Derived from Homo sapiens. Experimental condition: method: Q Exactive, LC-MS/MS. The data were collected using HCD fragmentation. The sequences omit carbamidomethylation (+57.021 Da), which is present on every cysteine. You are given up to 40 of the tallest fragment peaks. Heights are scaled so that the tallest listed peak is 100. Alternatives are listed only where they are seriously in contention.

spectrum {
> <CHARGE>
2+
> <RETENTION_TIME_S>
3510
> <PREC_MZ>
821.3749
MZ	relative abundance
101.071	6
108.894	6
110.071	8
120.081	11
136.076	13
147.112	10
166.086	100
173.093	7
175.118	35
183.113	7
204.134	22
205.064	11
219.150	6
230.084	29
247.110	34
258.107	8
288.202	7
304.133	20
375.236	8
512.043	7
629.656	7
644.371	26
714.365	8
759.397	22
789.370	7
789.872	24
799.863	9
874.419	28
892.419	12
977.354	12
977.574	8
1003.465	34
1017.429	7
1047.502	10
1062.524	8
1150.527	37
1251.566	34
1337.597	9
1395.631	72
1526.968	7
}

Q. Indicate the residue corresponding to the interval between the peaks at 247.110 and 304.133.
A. The match is glycine (G): gap 57.023, residue mass 57.021.

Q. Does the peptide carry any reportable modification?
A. Yes. Mods: oxidation on M2.

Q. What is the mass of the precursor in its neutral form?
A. 1640.735 Da, the result of (m/z minus 1.00728) times 2.

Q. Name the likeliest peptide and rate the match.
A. VM[Oxidation]GSTFEDDQEVIR (confidence 99%)

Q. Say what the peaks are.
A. Q immonium at 101.071, F immonium at 120.081, y1 at 175.118, b2-CH4SO at 183.113, int M[Oxidation]G at 205.064, b2 at 247.110, int QE at 258.107, y2 at 288.202, b3 at 304.133, y5 at 644.371, y6 at 759.397, precursor-CH4SO++ at 789.370, y7 at 874.419, y8 at 1003.465, y9 at 1150.527, y12 at 1395.631

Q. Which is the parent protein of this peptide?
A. Cytochrome P450 20A1 (CYP20A1, Q6UW02), residues 180 to 193.

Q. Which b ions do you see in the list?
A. b2 and b3.